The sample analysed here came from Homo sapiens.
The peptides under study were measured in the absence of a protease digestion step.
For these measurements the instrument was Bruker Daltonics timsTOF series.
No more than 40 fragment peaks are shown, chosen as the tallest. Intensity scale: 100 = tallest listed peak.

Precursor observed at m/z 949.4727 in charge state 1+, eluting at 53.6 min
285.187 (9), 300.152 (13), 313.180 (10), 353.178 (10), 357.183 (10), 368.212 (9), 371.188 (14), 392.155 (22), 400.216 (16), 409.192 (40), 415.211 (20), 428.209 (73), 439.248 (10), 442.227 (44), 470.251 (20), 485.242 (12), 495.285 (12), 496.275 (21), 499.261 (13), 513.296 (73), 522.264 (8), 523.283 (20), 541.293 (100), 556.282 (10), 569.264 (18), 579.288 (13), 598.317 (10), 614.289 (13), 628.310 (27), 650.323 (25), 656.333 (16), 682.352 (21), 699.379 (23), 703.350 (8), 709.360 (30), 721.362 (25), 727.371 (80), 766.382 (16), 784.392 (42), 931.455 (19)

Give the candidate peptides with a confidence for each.
EVAAGIWGF, probability 0.99

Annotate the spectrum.
300.152 = b(3), 313.180 = int. AAGI, 353.178 = b(4)-H2O, 357.183 = int. GIW, 371.188 = b(4), 400.216 = a(5), 428.209 = b(5), 513.296 = a(6), 522.264 = y(4), 523.283 = b(6)-H2O, 541.293 = b(6), 579.288 = y(5), 650.323 = y(6), 699.379 = a(7), 709.360 = b(7)-H2O, 721.362 = y(7), 727.371 = b(7), 766.382 = b(8)-H2O, 784.392 = b(8), 931.455 = prec-H2O